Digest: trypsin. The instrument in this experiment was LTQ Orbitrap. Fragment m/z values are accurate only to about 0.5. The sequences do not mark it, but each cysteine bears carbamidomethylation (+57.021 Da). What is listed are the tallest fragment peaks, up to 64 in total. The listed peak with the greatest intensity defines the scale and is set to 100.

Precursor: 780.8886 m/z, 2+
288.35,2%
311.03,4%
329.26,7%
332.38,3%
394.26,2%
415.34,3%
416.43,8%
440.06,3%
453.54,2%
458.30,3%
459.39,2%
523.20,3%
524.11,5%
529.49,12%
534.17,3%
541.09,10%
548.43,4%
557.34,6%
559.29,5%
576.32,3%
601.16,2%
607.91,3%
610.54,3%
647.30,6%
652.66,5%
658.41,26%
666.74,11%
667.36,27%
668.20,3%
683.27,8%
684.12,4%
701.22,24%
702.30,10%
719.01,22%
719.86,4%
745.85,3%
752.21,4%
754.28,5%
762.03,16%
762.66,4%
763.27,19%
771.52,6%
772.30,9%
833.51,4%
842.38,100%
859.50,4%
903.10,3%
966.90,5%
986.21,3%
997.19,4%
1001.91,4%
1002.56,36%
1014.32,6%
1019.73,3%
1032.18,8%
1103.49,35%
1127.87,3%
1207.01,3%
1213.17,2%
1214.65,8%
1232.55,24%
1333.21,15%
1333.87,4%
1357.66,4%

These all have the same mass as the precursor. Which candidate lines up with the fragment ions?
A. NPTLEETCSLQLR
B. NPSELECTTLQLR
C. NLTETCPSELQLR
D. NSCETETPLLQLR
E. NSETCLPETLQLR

The peptide is NLTETCPSELQLR (C). Matched b and y ions: 5 for A, 5 for B, 17 for C, 4 for D and 4 for E.

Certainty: 99%
Peaks accounted for: 288.35 y2 | 416.43 y3 | 529.49 y4 | 658.41 y5 | 842.38 y7 | 1002.56 y8 | 1103.49 y9 | 1232.55 y10 | 667.36 y11 2+ | 329.26 b3 | 458.30 b4 | 559.29 b5 | 719.01 b6 | 1032.18 b9 | 1214.65 y10-H2O | 311.03 b3-H2O | 440.06 b4-H2O | 541.09 b5-H2O | 701.22 b6-H2O | 1014.32 b9-H2O | 719.86 b6 M+1